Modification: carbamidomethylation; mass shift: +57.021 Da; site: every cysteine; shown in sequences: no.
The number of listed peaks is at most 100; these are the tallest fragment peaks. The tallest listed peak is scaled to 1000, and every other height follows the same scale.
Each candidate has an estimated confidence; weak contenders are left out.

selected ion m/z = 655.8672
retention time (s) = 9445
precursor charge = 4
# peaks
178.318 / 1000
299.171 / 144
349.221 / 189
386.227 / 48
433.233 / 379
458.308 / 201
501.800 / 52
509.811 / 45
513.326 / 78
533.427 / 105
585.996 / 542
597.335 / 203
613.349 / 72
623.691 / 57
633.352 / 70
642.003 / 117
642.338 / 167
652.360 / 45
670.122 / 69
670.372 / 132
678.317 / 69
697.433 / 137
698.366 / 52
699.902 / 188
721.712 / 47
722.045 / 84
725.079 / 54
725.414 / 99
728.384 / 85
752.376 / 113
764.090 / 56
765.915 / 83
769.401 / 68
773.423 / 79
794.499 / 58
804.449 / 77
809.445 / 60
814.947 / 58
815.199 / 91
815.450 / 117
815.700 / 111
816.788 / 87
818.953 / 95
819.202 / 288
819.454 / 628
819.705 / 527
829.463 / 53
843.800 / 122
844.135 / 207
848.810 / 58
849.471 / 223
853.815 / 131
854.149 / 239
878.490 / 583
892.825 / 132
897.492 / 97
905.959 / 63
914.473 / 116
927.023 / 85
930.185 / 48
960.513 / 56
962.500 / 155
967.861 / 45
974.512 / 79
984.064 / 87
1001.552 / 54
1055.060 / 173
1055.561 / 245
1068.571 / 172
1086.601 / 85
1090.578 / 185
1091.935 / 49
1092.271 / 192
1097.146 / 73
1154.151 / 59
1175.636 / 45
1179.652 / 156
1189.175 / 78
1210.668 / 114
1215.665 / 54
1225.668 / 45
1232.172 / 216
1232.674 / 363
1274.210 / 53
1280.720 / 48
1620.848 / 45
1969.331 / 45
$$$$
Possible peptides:
* HCDLLLLPLSDPLDHALPAAGLLR - uncertain
* HCDLLLLPISDPLDHALPAAGLLR - uncertain
The I/L forms fit the peaks equally well.
Observed mass: 2619.440 Da
Explained peaks for the leading candidate: 458.31 y4, 697.43 y7 +PAA, 349.22 y7++, 509.81 y10++ +HAL, 773.42 y15++, 878.49 y17++ +PL, 586.00 y17+++, 623.69 y18+++ +L, 513.33 z5, 794.50 z8 +LPA, 501.80 z10++ +HA, 927.02 z18++, 1154.15 z22++, 752.38 b6, 433.23 b7++ +L, 905.96 b16++, 642.00 b17+++ +L, 721.71 b20+++ +PAA, 769.40 c6, 1179.65 c10, 914.47 c16++, 1055.06 c19++ +LPA, 1090.58 c20++ +A, 1175.64 c22++ +GL, 1232.17 c23++ +L, 642.34 b17+++ isotope, 722.05 b20+++ isotope, 1055.56 c19++ isotope, 1232.67 c23++ isotope

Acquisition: Sample details: organism: Homo sapiens; method: Orbitrap Fusion Lumos, trypsin digest, EThcD. Proteolytic enzyme: trypsin. Fragmentation used: EThcD.